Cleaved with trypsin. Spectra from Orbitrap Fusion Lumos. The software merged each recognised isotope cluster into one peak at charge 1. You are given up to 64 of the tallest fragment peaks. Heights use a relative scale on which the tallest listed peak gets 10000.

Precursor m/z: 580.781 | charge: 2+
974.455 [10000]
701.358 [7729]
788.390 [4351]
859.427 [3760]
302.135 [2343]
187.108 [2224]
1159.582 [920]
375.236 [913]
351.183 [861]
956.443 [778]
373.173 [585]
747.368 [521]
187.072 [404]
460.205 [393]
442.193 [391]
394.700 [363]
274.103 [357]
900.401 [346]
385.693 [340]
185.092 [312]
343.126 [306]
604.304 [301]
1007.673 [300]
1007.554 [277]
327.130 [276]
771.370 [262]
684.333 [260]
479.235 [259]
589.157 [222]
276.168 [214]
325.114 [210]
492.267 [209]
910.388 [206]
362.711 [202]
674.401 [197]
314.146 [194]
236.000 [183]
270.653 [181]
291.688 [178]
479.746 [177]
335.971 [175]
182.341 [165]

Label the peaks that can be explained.
276.168 [y2 +TR] | 375.236 [y3 +V] | 604.304 [y5 +ND] | 701.358 [y6 +P] | 351.183 [y6^2+] | 788.390 [y7 +S] | 394.700 [y7^2+] | 859.427 [y8 +A] | 974.455 [y9 +D] | 187.108 [b2 +SV] | 302.135 [b3 +D] | 373.173 [b4 +A] | 460.205 [b5 +S] | 684.333 [y6-NH3] | 771.370 [y7-NH3] | 385.693 [y7-H2O^2+] | 956.443 [y9-H2O] | 442.193 [b5-H2O] | 185.092 [SP internal] | 187.072 [DA internal] | 274.103 [DAS internal] | 327.130 [PND internal]

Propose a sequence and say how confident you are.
{"SVDASPNDVTR": 0.99}

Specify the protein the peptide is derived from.
Exosome complex component CSL4 (CSL4, P53859), residues 90 to 100.

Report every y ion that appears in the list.
y2, y3, y5, y6, y7, y8 and y9.